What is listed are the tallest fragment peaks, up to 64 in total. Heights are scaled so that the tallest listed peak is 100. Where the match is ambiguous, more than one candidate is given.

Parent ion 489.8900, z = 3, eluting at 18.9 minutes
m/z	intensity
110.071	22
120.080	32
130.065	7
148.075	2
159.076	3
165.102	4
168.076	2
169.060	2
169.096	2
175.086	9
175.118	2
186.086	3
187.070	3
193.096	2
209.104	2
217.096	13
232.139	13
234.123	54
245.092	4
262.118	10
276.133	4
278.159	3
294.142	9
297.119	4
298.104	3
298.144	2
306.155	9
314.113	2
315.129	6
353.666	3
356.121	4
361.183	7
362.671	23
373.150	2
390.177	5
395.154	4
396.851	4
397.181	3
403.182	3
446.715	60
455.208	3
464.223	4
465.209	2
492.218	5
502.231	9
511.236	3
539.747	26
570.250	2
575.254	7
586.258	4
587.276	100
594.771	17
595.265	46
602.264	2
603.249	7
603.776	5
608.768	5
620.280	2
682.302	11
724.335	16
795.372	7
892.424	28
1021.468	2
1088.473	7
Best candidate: NFQGEPAHPEEGR
Posterior probability: 99%
Molecular formula: C62H90N20O22 | Theoretical neutral mass: 1466.6539 Da | Mass error: -3.9 ppm | Intensity explained: 81% | Backbone bonds with an ion: 10 of 12 | Precursor neutral mass: 1466.648 Da | Stretches of unproven order: N1-F2, P9-E10
Ion assignments: 175.118 = y(1); 232.139 = y(2); 361.183 = y(3); 587.276 = y(5); 294.142 = y(5) 2+; 724.335 = y(6); 362.671 = y(6) 2+; 795.372 = y(7); 892.424 = y(8); 446.715 = y(8) 2+; 1021.468 = y(9); 511.236 = y(9) 2+; 539.747 = y(10) 2+; 603.776 = y(11) 2+; 262.118 = b(2); 390.177 = b(3); 570.250 = y(5)-NH3; 353.666 = y(6)-H2O 2+; 502.231 = y(9)-H2O 2+; 594.771 = y(11)-H2O 2+; 595.265 = y(11)-NH3 2+; 245.092 = b(2)-NH3; 373.150 = b(3)-NH3; 234.123 = a(2); 159.076 = int. GE-CO; 169.060 = int. GE-H2O; 169.096 = int. PA; 186.086 = int. QG; 187.070 = int. GE; 209.104 = int. AH; 276.133 = int. FQ; 297.119 = int. QGE-H2O; 306.155 = int. PAH; 315.129 = int. QGE; 110.071 = H immonium; 120.080 = F immonium

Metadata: Sample conditions: run type: standard. Fragmentation was carried out by HCD. Source: synthetic peptides.